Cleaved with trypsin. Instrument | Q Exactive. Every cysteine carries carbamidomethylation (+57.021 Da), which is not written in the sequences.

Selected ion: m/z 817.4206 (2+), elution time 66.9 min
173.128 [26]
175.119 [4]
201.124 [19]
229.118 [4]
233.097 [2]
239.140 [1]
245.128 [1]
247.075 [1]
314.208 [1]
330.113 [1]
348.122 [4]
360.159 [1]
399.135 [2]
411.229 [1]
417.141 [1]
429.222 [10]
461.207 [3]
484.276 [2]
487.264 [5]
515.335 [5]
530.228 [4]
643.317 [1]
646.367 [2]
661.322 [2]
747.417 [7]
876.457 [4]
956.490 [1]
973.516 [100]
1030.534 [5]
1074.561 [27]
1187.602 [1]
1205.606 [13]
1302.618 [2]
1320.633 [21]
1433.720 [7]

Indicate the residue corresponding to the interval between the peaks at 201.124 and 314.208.
Subtraction gives 113.084, which matches the residue mass of leucine or isoleucine (L/I) (113.084).

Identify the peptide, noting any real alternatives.
SIIDMTPETMGALVR
P(correct): 0.99
Alternatives: none close

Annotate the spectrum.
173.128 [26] [a2]
175.119 [4] [y1]
201.124 [19] [b2]
229.118 [4] [int(ID)]
233.097 [2] [int(MT)]
239.140 [1] [?]
245.128 [1] [?]
247.075 [1] [int(DM)]
314.208 [1] [b3]
330.113 [1] [int(DMT-H2O)]
348.122 [4] [int(DMT)]
360.159 [1] [int(IDM)]
399.135 [2] [?]
411.229 [1] [b4-H2O]
417.141 [1] [?]
429.222 [10] [?]
461.207 [3] [int(IDMT)]
484.276 [2] [?]
487.264 [5] [y9 2+]
515.335 [5] [y5]
530.228 [4] [?]
643.317 [1] [b6-H2O]
646.367 [2] [y6]
661.322 [2] [b6]
747.417 [7] [y7]
876.457 [4] [y8]
956.490 [1] [y9-NH3]
973.516 [100] [y9]
1030.534 [5] [?]
1074.561 [27] [y10]
1187.602 [1] [y11-H2O]
1205.606 [13] [y11]
1302.618 [2] [y12-H2O]
1320.633 [21] [y12]
1433.720 [7] [y13]

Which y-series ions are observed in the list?
y1, y5, y6, y7, y8, y9, y10, y11, y12 and y13.

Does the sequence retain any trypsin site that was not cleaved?
No missed cleavages.

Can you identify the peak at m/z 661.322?
mz=661.322; ion=b6; description=the first 6 residues (SIIDMT), charge 1+